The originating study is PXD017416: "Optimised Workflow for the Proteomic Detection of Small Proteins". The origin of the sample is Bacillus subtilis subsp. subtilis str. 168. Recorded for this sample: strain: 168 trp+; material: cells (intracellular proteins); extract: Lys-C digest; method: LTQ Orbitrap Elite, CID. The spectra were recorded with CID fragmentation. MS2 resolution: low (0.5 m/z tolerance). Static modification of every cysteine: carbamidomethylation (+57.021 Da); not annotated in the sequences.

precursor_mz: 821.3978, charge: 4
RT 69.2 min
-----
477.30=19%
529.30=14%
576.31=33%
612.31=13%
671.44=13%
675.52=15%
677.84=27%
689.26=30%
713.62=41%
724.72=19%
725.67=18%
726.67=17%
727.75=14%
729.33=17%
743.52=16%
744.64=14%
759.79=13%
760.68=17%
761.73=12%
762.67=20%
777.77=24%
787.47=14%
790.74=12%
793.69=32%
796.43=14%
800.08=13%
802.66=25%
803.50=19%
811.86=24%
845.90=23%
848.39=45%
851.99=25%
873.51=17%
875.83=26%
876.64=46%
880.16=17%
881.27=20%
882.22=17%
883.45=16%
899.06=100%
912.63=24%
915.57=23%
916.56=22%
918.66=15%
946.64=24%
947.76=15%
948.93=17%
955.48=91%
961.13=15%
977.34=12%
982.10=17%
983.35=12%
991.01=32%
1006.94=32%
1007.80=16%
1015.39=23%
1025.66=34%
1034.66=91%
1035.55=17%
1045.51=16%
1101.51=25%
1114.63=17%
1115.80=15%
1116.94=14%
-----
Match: ATDLQSIQDEISALTDEIDGISNRTEFN(+0.98)GK as its M+1 isotope
Probability: 55%
Close rivals: ATDLQSIQDEISALTDEIDGISN(+0.98)RTEFNGK as its M+1 isotope (confidence 15%)
Assignments, taking the likeliest candidate: 848.39 -> y15++, 899.06 -> y16++, 955.48 -> y17++, 991.01 -> y18++, 1034.66 -> y19++, 529.30 -> b5, 729.33 -> b7, 1101.51 -> b10, 793.69 -> b15++